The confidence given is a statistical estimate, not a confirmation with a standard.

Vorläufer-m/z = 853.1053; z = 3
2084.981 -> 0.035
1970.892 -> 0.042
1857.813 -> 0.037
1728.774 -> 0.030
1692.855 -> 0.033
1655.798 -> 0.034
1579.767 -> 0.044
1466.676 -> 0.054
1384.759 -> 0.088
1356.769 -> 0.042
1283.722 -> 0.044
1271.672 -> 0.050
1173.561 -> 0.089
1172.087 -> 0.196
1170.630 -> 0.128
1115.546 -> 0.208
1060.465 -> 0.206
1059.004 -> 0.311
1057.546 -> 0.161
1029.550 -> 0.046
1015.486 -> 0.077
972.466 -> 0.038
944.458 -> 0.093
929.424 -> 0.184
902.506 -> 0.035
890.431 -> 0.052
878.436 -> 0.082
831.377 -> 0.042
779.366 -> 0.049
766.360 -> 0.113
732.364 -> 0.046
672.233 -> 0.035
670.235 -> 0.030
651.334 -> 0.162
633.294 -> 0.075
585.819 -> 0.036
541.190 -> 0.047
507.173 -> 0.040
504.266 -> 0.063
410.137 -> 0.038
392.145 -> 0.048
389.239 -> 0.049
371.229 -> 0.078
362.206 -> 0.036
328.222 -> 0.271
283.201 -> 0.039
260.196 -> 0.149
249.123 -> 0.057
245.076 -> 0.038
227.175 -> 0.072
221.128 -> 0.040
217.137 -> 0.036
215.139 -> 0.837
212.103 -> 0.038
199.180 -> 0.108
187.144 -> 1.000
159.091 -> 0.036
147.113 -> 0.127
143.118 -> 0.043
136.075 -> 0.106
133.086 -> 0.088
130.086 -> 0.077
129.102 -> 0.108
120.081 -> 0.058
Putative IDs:
* TLLLSSMRPNTGLIMYDFDEIK 95%
Molecular formula: C114H185N27O35S2 | Precursor mass error: -1.1 ppm | Cleavages seen: 15 of 21 | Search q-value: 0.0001 | Measured neutral mass: 2556.294 Da
Assignments: 120.081 -> imm(F) | 129.102 -> y1-H2O | 130.086 -> y1-NH3 | 136.075 -> imm(Y) | 147.113 -> y1 | 187.144 -> a2 | 199.180 -> internal LL-CO | 212.103 -> internal PN | 215.139 -> b2 | 227.175 -> internal LL | 245.076 -> internal DE | 260.196 -> y2 | 328.222 -> b3 | 371.229 -> y3-H2O | 389.239 -> y3 | 392.145 -> internal FDE | 410.137 -> internal MYD | 504.266 -> y4 | 507.173 -> internal DFDE | 541.190 -> internal YDFD | 651.334 -> y5 | 766.360 -> y6 | 902.506 -> b8 | 929.424 -> y7 | 1015.486 -> y17²⁺ | 1059.004 -> y18²⁺ | 1060.465 -> y8 | 1115.546 -> y19²⁺ | 1172.087 -> y20²⁺ | 1271.672 -> b12 | 1356.769 -> a13 | 1384.759 -> b13 | 1655.798 -> y14

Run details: The sample was prepared from Marchantia polymorpha. Digested with trypsin. How were the spectra acquired? On Orbitrap Exploris 480, using HCD.